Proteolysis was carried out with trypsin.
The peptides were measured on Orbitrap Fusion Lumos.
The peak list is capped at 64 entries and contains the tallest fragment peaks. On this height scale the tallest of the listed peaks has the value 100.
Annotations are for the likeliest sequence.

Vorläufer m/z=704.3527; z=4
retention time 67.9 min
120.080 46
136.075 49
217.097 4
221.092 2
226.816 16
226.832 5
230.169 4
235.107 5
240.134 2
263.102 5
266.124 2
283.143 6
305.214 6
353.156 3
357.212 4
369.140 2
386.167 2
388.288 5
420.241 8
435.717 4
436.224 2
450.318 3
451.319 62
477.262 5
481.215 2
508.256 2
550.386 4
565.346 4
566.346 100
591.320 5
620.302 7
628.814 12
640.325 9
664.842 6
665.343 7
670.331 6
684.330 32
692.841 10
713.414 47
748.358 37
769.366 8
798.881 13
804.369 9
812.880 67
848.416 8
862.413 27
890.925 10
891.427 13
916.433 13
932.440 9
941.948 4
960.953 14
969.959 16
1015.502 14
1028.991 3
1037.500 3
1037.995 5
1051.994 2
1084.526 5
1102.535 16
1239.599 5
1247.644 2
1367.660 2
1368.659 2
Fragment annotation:
451.319: y1
566.346: y2
713.414: y3
357.212: y3^2+
420.241: b1
477.262: b2
640.325: b3
769.366: b4
916.433: b5
1015.502: b6
1102.535: b7
1239.599: b8
620.302: b8^2+
1367.660: b9
684.330: b9^2+
748.358: b10^2+
812.880: b11^2+
862.413: b12^2+
890.925: b13^2+
969.959: b15^2+
848.416: y12-NH3^2+
1084.526: b7-H2O
804.369: b11-NH3^2+
932.440: b14-H2O^2+
960.953: b15-H2O^2+
221.092: internal GY
235.107: internal FD-CO
263.102: internal FD
266.124: internal HQ
353.156: internal SHQ
386.167: internal QQE
481.215: internal SHQQ
120.080: F immonium
136.075: Y immonium
305.214: intact tag
891.427: b13^2+ iso1
1368.659: b9 iso1
Possible peptides: {"(+304.21)-DGYT(+27.99)FVSHQQEVGTGYFDK(+304.21)": 0.90}
Modified residues: a TMTpro tag on the N-terminus, formylation on T4 and a TMTpro tag on K19; Formula: C115[13C]14H186N26[15N]4O40; Share of listed intensity explained: 83%; Order not shown by the fragments: T14-G15